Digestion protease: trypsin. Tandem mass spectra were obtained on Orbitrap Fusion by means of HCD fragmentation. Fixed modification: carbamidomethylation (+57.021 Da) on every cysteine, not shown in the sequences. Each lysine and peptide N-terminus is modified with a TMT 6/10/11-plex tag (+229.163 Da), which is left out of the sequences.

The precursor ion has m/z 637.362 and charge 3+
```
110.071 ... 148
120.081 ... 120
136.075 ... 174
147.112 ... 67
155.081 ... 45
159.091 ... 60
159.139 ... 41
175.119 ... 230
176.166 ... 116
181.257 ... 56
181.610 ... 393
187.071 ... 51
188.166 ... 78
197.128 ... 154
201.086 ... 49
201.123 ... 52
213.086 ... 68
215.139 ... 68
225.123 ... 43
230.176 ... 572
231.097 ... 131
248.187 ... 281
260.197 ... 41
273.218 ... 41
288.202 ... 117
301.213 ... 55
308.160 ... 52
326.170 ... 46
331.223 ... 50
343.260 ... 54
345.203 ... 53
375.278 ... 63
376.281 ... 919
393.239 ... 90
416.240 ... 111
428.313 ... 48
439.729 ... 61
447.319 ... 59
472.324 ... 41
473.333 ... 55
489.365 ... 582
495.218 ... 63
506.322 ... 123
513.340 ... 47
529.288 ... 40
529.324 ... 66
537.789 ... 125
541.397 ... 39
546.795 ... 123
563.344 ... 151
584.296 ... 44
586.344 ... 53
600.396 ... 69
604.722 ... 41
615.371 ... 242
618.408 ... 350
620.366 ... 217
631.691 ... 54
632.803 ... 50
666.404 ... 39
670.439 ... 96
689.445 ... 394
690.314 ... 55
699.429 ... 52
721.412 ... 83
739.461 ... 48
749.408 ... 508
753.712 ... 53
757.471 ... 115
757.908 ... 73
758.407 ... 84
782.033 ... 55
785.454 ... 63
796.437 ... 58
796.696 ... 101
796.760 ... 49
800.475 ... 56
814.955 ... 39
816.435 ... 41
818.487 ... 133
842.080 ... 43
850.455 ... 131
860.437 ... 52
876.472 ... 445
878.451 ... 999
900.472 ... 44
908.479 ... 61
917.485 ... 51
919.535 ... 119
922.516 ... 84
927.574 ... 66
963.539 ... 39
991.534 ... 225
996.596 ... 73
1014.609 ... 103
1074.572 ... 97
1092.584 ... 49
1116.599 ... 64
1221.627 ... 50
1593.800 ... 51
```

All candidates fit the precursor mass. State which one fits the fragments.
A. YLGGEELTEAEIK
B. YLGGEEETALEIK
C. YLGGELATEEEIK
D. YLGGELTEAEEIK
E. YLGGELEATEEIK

Select A (YLGGEELTEAEIK). In terms of matched b and y ions, the counts are 15 for A, 9 for B, 9 for C, 11 for D and 10 for E.

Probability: 0.99
Fragment assignments: 878.451 -> b6, 376.281 -> y1, 489.365 -> y2, 749.408 -> b5, 689.445 -> y4, 618.408 -> y3, 991.534 -> b7, 620.366 -> b4, 136.075 -> immonium Y, 197.128 -> int(LT-H2O), 563.344 -> b3, 818.487 -> y5, 850.455 -> a6, 231.097 -> int(TE), 506.322 -> b2, 919.535 -> y6, 1014.609 -> y7-H2O, 1074.572 -> b8-H2O, 393.239 -> b1, 721.412 -> a5, 600.396 -> y3-H2O, 215.139 -> int(LT), 800.475 -> y5-H2O, 631.691 -> precursor-NH3+++, 860.437 -> b6-H2O, 187.071 -> int(GE), 1221.627 -> b9, 201.086 -> int(EA), 1092.584 -> b8, 963.539 -> a7